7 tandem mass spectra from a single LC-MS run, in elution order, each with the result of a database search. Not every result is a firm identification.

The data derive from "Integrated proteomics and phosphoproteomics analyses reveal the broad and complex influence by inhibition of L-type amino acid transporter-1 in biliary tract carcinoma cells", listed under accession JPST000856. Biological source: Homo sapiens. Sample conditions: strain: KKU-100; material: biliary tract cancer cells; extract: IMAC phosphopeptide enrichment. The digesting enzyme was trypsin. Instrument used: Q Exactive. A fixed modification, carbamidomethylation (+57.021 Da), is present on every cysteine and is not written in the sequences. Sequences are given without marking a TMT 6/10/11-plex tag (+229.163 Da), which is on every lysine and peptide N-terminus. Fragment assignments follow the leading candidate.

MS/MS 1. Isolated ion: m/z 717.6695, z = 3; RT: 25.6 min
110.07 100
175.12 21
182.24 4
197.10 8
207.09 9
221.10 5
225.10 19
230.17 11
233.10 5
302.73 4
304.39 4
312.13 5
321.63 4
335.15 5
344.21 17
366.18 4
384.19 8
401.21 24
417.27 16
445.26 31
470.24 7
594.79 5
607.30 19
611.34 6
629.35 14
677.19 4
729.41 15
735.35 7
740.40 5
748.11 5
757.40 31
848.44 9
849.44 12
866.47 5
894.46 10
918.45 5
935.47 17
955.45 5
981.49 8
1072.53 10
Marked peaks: 175.12: y1 +R, 401.21: y3 +PE, 344.21: b1 +N, 445.26: b2 +T, 629.35: b4 +PS, 757.40: b5 +Q, 894.46: b6 +H, 981.49: b7 +S, 384.19: y3-NH3, 470.24: y4-H3PO4, 607.30: y5-H3PO4, 735.35: y6-H3PO4, 848.44: y7-H3PO4, 935.47: y8-H3PO4, 1072.53: y9-H3PO4, 611.34: b4-H2O, 417.27: a2, 729.41: a5, 866.47: a6, 197.10: internal-HS-CO, 207.09: internal-HS-H2O, 225.10: internal-HS, 312.13: internal-SHS, 110.07: Imm-H, 230.17: intact tag
Likeliest peptide: NTPSQHSHSIQHS(+79.97)PER
How sure: 99%
Mass error: +0.4 ppm

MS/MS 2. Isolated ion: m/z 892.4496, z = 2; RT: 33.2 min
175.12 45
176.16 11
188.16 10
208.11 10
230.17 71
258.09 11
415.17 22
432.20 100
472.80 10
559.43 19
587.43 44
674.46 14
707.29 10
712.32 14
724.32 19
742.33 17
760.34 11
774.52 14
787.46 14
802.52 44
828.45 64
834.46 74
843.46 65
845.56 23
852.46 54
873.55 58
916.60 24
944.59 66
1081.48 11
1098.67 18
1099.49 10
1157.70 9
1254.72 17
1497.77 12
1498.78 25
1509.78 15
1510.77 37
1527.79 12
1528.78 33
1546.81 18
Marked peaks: 175.12: y1 +R, 432.20: y3 +PC, 587.43: b1 +K, 674.46: b2 +S, 802.52: b3 +Q, 873.55: b4 +A, 944.59: b5 +A, 1098.67: b7 +PG, 415.17: y3-NH3, 742.33: y7-H3PO4, 1099.49: y11-H3PO4, 1254.72: b9-H3PO4, 559.43: a1, 774.52: a3, 845.56: a4, 916.60: a5, 843.46: p-H3PO4 2+, 258.09: internal-PC, 230.17: intact tag
Likeliest peptide: KSQAAPGSS(+79.97)PCR
How sure: 95%
Mass error: -0.4 ppm

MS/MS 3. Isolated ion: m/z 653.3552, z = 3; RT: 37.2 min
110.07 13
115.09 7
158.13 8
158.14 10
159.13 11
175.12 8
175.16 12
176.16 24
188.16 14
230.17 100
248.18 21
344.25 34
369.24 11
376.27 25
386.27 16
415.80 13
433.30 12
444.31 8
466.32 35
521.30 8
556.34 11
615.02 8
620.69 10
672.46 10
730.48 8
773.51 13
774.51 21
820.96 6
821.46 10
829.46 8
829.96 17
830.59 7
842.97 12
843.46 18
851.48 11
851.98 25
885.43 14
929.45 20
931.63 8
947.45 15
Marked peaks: 376.27: y1 +K, 830.59: y3 +PK, 415.80: y3 2+, 931.63: y4 +T, 466.32: y4 2+, 386.27: b1 +R, 556.34: b3-H3PO4, 929.45: b6-H3PO4, 620.69: p-H3PO4 3+, 230.17: intact tag
Likeliest peptide: RTS(+79.97)EEDTPKK
How sure: 70%
Alternative assignments: RT(+79.97)SEEDTPKK (25%)
Localization is not certain.

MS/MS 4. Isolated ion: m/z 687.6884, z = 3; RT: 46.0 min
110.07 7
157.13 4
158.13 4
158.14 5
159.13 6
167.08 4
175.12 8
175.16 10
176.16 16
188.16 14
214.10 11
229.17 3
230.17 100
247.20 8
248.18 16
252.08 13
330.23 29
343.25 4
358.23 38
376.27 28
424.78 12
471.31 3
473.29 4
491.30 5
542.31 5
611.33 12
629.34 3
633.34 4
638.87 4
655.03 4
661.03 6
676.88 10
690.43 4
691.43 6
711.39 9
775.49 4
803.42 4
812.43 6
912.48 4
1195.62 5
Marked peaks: 376.27: y1 +K, 491.30: y2 +D, 424.78: y3 2+ +K, 676.88: y7 2+, 358.23: b1 +Q, 542.31: b3 +PS, 473.29: y2-H2O, 711.39: y8-H3PO4 2+, 611.33: b4-H3PO4, 330.23: a1, 655.03: p-H3PO4 3+, 230.17: intact tag
Likeliest peptide: QPSS(+79.97)PYEDKDK
How sure: 98%
Mass error: -0.1 ppm

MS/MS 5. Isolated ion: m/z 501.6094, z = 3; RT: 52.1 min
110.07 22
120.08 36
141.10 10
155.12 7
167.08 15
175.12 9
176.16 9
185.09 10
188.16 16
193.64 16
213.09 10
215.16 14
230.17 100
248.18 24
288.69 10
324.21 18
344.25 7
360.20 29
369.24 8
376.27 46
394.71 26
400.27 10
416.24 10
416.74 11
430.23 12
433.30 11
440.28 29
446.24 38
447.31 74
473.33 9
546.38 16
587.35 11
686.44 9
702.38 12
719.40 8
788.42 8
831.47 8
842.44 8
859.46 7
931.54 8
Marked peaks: 376.27: y1 +K, 447.31: y2 +A, 546.38: y3 +V, 193.64: b1 2+ +R, 719.40: b4 +AFD, 360.20: b4 2+, 686.44: y5-H3PO4, 440.28: b2-NH3, 587.35: b3-NH3, 702.38: b4-NH3, 788.42: b5-H3PO4, 394.71: b5-H3PO4 2+, 859.46: b6-H3PO4, 430.23: b6-H3PO4 2+, 120.08: Imm-F, 230.17: intact tag
Likeliest peptide: RAFDS(+79.97)AVAK
How sure: 99%
Mass error: +0.3 ppm

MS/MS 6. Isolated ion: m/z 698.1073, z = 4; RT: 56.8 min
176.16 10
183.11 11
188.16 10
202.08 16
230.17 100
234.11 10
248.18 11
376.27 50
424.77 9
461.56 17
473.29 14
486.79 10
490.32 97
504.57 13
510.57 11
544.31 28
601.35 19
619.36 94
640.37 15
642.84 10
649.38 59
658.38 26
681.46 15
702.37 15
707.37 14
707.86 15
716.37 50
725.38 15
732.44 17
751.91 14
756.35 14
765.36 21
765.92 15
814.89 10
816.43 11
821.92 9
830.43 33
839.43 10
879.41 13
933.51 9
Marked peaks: 376.27: y1 +K, 490.32: y2 +N, 619.36: y3 +E, 732.44: y4 +L, 933.51: y6 +SN, 765.36: b8 2+, 510.57: b8 3+, 814.89: b9 2+ +V, 879.41: b10 2+ +E, 473.29: y2-NH3, 601.35: y3-H2O, 486.79: b4-H3PO4 2+, 544.31: b5-H3PO4 2+, 716.37: b8-H3PO4 2+, 756.35: b8-H2O 2+, 830.43: b10-H3PO4 2+, 202.08: internal-SN, 230.17: intact tag
Likeliest peptide: KRCS(+79.97)DNTEVEVSNLENK
How sure: 99%
Mass error: -1.2 ppm

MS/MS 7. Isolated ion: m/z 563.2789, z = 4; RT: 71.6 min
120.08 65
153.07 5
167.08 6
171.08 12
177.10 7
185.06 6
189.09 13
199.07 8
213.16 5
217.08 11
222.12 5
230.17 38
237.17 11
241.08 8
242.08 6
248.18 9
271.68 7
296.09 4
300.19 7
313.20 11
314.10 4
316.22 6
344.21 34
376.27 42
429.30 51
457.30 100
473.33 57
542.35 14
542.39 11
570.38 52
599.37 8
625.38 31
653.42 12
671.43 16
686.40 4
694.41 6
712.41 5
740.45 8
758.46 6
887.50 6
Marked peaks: 376.27: y1 +K, 473.33: y2 +P, 237.17: y2 2+, 344.21: b2 +GG, 457.30: b3 +L, 570.38: b4 +L, 671.43: b5 +T, 758.46: b6 +S, 887.50: b7 +E, 542.35: y3-H3PO4, 271.68: y3-H3PO4 2+, 653.42: b5-H2O, 740.45: b6-H2O, 316.22: a2, 429.30: a3, 542.39: a4, 171.08: internal-TS-H2O, 189.09: internal-TS, 199.07: internal-SE-H2O, 217.08: internal-SE, 120.08: Imm-F, 230.17: intact tag
Likeliest peptide: GGLLTSEEDSGFSTS(+79.97)PK
How sure: 98%
Mass error: -0.2 ppm